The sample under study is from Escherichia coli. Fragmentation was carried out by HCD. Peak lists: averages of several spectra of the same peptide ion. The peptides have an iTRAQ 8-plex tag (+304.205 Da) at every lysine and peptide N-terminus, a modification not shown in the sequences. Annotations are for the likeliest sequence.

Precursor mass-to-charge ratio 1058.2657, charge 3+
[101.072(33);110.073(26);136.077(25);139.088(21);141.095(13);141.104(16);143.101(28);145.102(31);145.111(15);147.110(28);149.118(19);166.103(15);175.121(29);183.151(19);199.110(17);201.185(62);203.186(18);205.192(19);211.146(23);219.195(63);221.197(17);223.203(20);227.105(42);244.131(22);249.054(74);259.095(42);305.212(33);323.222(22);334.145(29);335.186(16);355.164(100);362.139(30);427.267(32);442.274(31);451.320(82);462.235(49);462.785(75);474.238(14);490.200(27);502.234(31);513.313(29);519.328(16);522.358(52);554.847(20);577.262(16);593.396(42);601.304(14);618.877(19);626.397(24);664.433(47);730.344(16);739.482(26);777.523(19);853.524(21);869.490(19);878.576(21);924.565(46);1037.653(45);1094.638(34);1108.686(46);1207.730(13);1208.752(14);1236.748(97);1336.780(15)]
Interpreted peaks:
y1+	451.320
y2+	522.358
y3+	593.396
y4+	664.433
y5+	777.523
y6+	878.576
y8+	1094.638
y9+	1207.730
y10+	1336.780
b1+	442.274
b2+	513.313
b3+	626.397
b4+	739.482
b5+	853.524
b5++	427.267
b6+	924.565
b6++	462.785
b7+	1037.653
b7++	519.328
b8+	1108.686
b8++	554.847
b9+	1236.748
b9++	618.877
b13++	869.490
a9+	1208.752
internal PE-CO	199.110
internal PE	227.105
internal QPE	355.164
internal PEQF	502.234
internal PEQFV	601.304
internal PEQFVE	730.344
imm. Q	101.072
imm. H	110.073
cleaved tag	305.212
Leading candidate: HALLNAIAQPEQFVEISETLAAAK
Certainty: high
Other candidates: n/a
Modified residues: only the fixed ones | Calculated monoisotopic mass: 3171.7753 Da | Matched intensity: 59% | Backbone bonds with an ion: 19 of 23 | Protein: Formate dehydrogenase, nitrate-inducible, major subunit (fdnG, P24183) | Position in protein: 907-930 | Stretches of unproven order: P10-F13, S17-E18